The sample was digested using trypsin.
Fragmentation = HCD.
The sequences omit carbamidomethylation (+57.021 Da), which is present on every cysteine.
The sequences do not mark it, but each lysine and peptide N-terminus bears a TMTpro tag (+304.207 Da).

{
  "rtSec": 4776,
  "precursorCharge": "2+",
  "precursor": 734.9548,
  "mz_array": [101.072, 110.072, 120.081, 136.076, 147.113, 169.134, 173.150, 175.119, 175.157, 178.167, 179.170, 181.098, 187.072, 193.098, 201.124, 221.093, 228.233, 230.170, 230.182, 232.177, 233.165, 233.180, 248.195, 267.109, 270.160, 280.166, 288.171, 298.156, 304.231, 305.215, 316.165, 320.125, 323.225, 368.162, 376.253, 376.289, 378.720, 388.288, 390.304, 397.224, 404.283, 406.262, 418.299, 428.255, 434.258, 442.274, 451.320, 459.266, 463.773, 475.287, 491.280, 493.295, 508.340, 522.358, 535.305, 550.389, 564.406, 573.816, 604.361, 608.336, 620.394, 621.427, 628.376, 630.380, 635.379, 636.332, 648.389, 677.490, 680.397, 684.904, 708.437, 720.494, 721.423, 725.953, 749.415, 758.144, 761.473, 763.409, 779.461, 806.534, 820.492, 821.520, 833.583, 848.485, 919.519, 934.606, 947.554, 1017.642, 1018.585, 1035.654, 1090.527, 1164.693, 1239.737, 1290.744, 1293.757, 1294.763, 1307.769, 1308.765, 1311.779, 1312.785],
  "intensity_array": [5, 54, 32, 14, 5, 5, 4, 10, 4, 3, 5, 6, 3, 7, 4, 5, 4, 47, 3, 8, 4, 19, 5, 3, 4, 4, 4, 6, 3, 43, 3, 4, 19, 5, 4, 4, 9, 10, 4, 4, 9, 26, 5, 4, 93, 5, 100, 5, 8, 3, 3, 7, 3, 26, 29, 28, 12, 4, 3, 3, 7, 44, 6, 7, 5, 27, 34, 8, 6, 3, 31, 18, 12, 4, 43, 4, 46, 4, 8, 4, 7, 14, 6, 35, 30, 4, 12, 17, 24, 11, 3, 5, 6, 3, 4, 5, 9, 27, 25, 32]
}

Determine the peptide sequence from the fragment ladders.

From precursor m/z 734.9548 and charge 2+, the neutral mass comes to 1467.895 Da.

The y ions, taken from the C-terminus, build up from water plus a proton (19.018):
y1 451.320: +432.302 = K(+304.21)
y2 522.358: +71.038 = A
y3 708.437: +186.079 = W
y4 821.520: +113.083 = L/I
y5 934.606: +113.086 = L/I
y6 1035.654: +101.048 = T
Step from the final y ion to the whole peptide (MH+): 433.25 = E with the terminal +304.21

b ions, from the N-terminus, starting at a proton (1.007):
b1 434.258: +433.251 = E with the terminal +304.21
b2 535.305: +101.047 = T
b3 648.389: +113.084 = L/I
b4 761.473: +113.084 = L/I
b5 947.554: +186.081 = W
b6 1018.585: +71.031 = A
(MH+ - H2O) less the final b ion: 432.31 = K(+304.21)

ETILWAK, calculated mass 1467.895 Da, is the peptide that was matched. These steps cannot tell L from I.

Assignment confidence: 99%
What each peak is: [(451.32, "y_1"), (434.26, "b_1"), (761.47, "b_4"), (305.22, "whole tag"), (648.39, "b_3"), (708.44, "y_3"), (535.31, "b_2"), (522.36, "y_2"), (406.26, "a_1"), (1018.59, "b_6"), (1017.64, "y_6-H2O"), (821.52, "y_4"), (947.55, "b_5"), (1035.65, "y_6"), (620.39, "a_3"), (630.38, "b_3-H2O"), (725.95, "p-H2O^2+"), (934.61, "y_5")]